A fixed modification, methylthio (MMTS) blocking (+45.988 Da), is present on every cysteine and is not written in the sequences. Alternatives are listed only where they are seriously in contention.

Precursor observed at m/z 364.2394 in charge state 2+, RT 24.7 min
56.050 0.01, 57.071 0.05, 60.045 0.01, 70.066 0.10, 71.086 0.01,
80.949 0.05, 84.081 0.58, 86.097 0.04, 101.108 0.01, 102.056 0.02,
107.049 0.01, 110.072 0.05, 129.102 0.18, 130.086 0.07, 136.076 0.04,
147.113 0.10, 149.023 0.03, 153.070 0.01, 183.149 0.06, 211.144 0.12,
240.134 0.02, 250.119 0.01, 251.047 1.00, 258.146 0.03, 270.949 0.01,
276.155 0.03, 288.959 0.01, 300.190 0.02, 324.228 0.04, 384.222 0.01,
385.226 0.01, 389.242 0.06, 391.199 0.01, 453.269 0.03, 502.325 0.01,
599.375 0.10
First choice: KPLIVAS - probable, 85%; or anything else - unlikely, 15%
PTMs: none
Theoretical neutral mass: 726.4640 Da
Precursor mass error: +0.4 ppm
Matched intensity: 33%
Bonds covered: 4 of 6
Protein's organism: Homo sapiens
Measured neutral mass: 726.464 Da
Specificity: one end was not made by the enzyme
Stretches of unproven order: V5-S7
Ions assigned: y3 at 276.16, y4 at 389.24, y5 at 502.33, y6 at 599.38, y3-H2O at 258.15, a1 at 101.11, immonium S at 60.05, immonium P at 70.07, immonium K-NH3 at 84.08, immonium L/I at 86.10

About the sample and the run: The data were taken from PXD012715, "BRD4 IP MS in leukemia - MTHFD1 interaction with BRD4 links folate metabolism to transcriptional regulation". Derived from Homo sapiens. Experimental condition: material: nuclear extract of leukemia cells; treatment: anti-BRD4 pull-down; extract: BRD4 immunopurification, on-bead digest. Peptides were generated by digestion with trypsin. Instrument: Q Exactive (fragmentation by HCD).